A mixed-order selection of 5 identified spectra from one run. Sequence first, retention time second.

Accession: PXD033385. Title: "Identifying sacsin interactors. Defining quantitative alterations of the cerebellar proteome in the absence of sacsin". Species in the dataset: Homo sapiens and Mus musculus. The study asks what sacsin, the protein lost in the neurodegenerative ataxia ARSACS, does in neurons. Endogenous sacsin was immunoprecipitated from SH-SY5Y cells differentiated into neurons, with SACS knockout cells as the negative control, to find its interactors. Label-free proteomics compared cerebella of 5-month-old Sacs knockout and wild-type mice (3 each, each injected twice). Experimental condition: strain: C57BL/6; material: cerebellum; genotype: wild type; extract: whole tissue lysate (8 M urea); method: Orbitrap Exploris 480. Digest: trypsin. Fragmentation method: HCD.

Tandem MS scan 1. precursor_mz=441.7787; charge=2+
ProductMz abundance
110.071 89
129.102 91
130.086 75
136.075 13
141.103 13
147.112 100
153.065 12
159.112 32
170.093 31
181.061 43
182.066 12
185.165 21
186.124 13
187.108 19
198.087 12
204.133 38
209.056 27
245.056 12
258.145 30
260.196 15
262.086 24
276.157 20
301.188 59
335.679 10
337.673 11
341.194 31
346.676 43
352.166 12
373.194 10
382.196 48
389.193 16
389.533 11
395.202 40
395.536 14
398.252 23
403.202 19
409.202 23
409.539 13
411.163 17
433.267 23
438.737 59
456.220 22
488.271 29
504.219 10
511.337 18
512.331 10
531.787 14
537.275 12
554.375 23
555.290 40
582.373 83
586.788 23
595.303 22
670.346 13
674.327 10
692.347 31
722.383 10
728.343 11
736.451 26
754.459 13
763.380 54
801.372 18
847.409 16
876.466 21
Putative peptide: QRILAPGK (confidence 0.95)
Fragment annotation: {"129.102": "y1-H2O", "130.086": "y1-NH3", "147.112": "y1", "186.124": "y2-H2O", "187.108": "y2-NH3", "204.133": "y2", "301.188": "y3", "398.252": "b3", "433.267": "precursor-NH3²⁺", "511.337": "b4", "554.375": "a5", "582.373": "b5", "736.451": "b7"}
RT: 15.0 min

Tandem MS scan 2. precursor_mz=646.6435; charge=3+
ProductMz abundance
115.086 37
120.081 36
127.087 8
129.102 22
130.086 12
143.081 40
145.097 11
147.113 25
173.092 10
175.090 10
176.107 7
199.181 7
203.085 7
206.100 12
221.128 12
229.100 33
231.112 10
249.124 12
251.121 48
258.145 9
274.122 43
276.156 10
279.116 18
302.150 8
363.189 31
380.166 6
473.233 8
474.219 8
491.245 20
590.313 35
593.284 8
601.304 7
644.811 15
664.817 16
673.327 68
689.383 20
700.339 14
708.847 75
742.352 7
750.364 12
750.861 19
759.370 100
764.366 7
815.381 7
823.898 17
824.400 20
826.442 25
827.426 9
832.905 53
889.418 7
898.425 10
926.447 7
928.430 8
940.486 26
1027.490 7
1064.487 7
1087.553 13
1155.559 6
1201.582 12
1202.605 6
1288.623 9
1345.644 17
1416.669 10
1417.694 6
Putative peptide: AAMFTAGSNFNHVVQSEK (confidence 0.99)
Fragment annotation: {"115.086": "a2", "120.081": "F immonium", "129.102": "y1-H2O", "130.086": "y1-NH3", "143.081": "b2", "147.113": "y1", "173.092": "y3-H2O²⁺", "175.090": "int(AM-CO)", "203.085": "int(AM)", "221.128": "int(FT-CO)", "231.112": "int(FT-H2O)", "249.124": "int(FT)", "251.121": "int(MF-CO)", "258.145": "y2-H2O", "274.122": "b3", "276.156": "y2", "279.116": "int(MF)", "363.189": "y3", "380.166": "int(MFT)", "473.233": "y4-H2O", "474.219": "y4-NH3", "491.245": "y4", "590.313": "y5", "601.304": "y10²⁺", "644.811": "y11²⁺", "664.817": "y12-NH3²⁺", "673.327": "y12²⁺", "689.383": "y6", "700.339": "y13-NH3²⁺", "708.847": "y13²⁺", "750.364": "y14-H2O²⁺", "750.861": "y14-NH3²⁺", "759.370": "y14²⁺", "823.898": "y15-H2O²⁺", "824.400": "y15-H2O²⁺ iso1", "826.442": "y7", "832.905": "y15²⁺", "889.418": "y16-H2O²⁺", "898.425": "y16²⁺", "940.486": "y8", "1087.553": "y9", "1288.623": "y11", "1345.644": "y12"}
RT: 41.3 min

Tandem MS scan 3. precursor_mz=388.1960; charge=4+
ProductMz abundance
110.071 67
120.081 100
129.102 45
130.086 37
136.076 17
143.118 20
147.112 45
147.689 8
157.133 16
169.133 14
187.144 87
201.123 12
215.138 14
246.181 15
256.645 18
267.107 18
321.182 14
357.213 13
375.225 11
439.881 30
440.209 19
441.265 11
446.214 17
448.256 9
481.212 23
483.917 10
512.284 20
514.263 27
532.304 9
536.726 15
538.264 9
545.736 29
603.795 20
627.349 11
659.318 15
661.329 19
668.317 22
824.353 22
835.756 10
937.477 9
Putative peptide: TLEDRFFEHEVK (confidence 0.99)
Fragment annotation: {"110.071": "H immonium", "120.081": "F immonium", "129.102": "y1-H2O", "130.086": "y1-NH3", "147.112": "y1", "187.144": "a2", "215.138": "b2", "246.181": "y2", "256.645": "y4²⁺", "267.107": "int(EH)", "357.213": "y3-H2O", "375.225": "y3", "446.214": "b7-H2O²⁺", "512.284": "y4", "514.263": "int(LEDR)", "603.795": "y9²⁺", "659.318": "y10-H2O²⁺", "668.317": "y10²⁺"}
RT: 37.1 min

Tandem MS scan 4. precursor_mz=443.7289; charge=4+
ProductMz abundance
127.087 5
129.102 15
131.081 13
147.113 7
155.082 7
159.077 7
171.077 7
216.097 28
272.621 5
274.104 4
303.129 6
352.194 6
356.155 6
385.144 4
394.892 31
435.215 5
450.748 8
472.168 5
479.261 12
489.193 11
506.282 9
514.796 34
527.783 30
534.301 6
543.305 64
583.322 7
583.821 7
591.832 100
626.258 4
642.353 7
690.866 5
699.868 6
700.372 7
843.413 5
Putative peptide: SQSADTPGPTERERLK (confidence 0.99)
Fragment annotation: {"127.087": "int(PG-CO)", "129.102": "y1-H2O", "131.081": "int(SA-CO)", "147.113": "y1", "155.082": "int(PG)", "159.077": "int(SA)", "216.097": "b2", "274.104": "int(SAD)", "303.129": "b3", "356.155": "b4-H2O", "394.892": "y10³⁺", "472.168": "b5-NH3", "489.193": "b5", "506.282": "y8-NH3²⁺", "514.796": "y8²⁺", "534.301": "y9-H2O²⁺", "543.305": "y9²⁺", "583.322": "y10-NH3²⁺", "583.821": "y10-NH3²⁺ iso1", "591.832": "y10²⁺", "642.353": "y11²⁺", "690.866": "y12-H2O²⁺", "699.868": "y12²⁺", "700.372": "y12²⁺ iso1"}
RT: 15.5 min

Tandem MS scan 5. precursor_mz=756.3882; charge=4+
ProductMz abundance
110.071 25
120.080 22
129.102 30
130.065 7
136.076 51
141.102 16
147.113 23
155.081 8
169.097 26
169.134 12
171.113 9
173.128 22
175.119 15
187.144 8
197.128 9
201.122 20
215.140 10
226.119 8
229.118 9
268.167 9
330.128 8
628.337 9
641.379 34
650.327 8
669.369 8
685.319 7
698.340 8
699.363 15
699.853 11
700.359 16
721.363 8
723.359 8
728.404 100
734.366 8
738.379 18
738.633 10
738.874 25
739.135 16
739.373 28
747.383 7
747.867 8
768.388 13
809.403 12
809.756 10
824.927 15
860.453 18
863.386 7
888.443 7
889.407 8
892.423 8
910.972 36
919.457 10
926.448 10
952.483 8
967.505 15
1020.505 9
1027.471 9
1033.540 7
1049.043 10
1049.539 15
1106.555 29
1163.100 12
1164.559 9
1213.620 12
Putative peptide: APVDDVTLDYLTALHVAAHC[Carbamidomethyl]GHYRVTK (confidence 0.99)
Fragment annotation: {"110.071": "H immonium", "129.102": "y1-H2O", "136.076": "Y immonium", "141.102": "a2", "147.113": "y1", "169.097": "b2", "268.167": "b3", "330.128": "int(VDD)", "650.327": "y11²⁺", "698.340": "b7", "699.853": "y12²⁺", "700.359": "y12²⁺ iso1", "768.388": "y13²⁺", "824.927": "y14²⁺", "860.453": "y15²⁺", "910.972": "y16²⁺", "926.448": "b9", "967.505": "y17²⁺", "1020.505": "y8", "1049.043": "y18²⁺", "1049.539": "y18²⁺ iso1", "1106.555": "y19²⁺", "1163.100": "y20²⁺", "1213.620": "y21²⁺"}
RT: 59.0 min